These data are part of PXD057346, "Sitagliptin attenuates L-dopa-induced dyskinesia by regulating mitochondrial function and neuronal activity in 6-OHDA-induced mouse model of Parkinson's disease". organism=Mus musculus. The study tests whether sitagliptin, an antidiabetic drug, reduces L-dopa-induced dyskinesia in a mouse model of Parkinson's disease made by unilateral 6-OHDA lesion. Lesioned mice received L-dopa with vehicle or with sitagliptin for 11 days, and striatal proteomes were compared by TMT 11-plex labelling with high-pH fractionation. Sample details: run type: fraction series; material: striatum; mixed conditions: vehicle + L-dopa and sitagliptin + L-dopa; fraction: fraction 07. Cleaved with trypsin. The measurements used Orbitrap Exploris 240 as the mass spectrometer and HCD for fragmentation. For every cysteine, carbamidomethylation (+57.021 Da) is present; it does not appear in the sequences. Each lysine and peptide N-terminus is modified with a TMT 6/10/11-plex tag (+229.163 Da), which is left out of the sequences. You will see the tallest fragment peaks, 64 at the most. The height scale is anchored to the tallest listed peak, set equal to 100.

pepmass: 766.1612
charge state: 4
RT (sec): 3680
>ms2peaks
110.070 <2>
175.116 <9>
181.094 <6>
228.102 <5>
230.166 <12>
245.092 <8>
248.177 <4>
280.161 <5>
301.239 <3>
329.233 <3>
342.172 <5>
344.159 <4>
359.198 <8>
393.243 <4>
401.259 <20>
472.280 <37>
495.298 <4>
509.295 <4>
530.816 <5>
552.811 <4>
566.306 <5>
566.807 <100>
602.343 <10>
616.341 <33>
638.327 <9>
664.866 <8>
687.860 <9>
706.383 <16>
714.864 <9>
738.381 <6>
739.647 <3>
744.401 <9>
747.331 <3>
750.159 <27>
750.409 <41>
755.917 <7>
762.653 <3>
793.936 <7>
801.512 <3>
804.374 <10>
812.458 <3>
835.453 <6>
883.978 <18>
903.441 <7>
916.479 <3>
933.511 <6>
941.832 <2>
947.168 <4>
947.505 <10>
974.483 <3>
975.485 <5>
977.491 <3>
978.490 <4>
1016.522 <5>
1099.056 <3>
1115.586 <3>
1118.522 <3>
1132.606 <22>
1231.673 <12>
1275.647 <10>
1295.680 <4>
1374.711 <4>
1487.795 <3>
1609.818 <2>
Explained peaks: y1 (175.116) | y3 (359.198) | y4 (472.280) | y6 (747.331) | y9 (1275.647) | y9 2+ (638.327) | y10 (1374.711) | y10 2+ (687.860) | y11 (1487.795) | y11 2+ (744.401) | y12 2+ (793.936) | b1 (329.233) | b3 (801.512) | b3 2+ (401.259) | b5 2+ (509.295) | b6 (1132.606) | b6 2+ (566.807) | b7 (1231.673) | b7 2+ (616.341) | b8 2+ (664.866) | b9 2+ (738.381) | b17 2+ (1295.680) | y3-NH3 (342.172) | b6-NH3 (1115.586) | b11-H2O 2+ (835.453) | a1 (301.239) | p-CH4SO 4+ (750.159) | PM(ox) internal (245.092) | VPM(ox) internal (344.159) | tag ion (230.166) | p-CH4SO 4+ isotope (750.409)
Leading candidate: VKDSEDVPM(ox)VLVGNKCDLPSR
Posterior probability: 99%
Modifications: oxidation on M9
Formula: C123[13C]12H228N31[15N]3O41S2
Monoisotopic mass: 3060.6556 Da
Error: -13.0 ppm
Explained intensity: 70%
Cleavages seen: 14 of 20
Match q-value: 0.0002
Precursor neutral mass: 3060.616 Da